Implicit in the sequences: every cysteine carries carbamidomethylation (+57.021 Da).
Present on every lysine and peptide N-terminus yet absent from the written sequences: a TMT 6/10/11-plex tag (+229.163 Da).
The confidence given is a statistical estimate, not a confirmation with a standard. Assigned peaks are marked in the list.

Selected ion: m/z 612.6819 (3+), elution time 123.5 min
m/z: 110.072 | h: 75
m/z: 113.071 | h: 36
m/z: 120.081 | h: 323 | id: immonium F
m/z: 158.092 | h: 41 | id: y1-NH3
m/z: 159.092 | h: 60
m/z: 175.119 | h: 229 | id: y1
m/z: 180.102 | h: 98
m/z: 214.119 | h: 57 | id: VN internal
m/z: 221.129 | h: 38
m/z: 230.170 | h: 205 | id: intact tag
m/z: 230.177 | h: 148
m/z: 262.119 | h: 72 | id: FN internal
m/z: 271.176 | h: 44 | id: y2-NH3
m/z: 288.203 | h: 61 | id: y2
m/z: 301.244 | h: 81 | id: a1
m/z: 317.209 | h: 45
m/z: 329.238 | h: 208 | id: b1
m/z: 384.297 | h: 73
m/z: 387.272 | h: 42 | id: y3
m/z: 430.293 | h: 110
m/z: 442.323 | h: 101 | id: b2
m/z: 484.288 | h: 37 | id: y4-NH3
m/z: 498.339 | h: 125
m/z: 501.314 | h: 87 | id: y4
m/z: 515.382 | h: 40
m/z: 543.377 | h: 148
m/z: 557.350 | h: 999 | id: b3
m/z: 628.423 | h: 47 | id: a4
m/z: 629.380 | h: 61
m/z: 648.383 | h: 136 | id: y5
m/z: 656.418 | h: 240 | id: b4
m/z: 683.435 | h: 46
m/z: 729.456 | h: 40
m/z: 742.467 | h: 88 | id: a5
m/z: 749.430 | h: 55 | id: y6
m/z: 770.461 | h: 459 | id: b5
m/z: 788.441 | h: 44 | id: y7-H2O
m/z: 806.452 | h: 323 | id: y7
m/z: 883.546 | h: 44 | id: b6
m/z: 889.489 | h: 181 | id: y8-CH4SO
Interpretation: VLDVNLM[Oxidation]GTFNVIR
Confidence in the match: 99%
Error: +3.3 ppm
Matched intensity: 79%
Protein match: 3-hydroxyacyl-CoA dehydrogenase type-2 (HSD17B10, Q99714)
Measured neutral mass: 1835.024 Da
Order not fixed by the main ion series: none

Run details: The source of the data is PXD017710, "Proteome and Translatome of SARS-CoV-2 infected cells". Derived from Homo sapiens. Experimental condition: run type: fraction series; material: cells; fraction: 8. Digestion enzyme: trypsin. For these measurements the instrument was Q Exactive HF and fragmentation was done by HCD.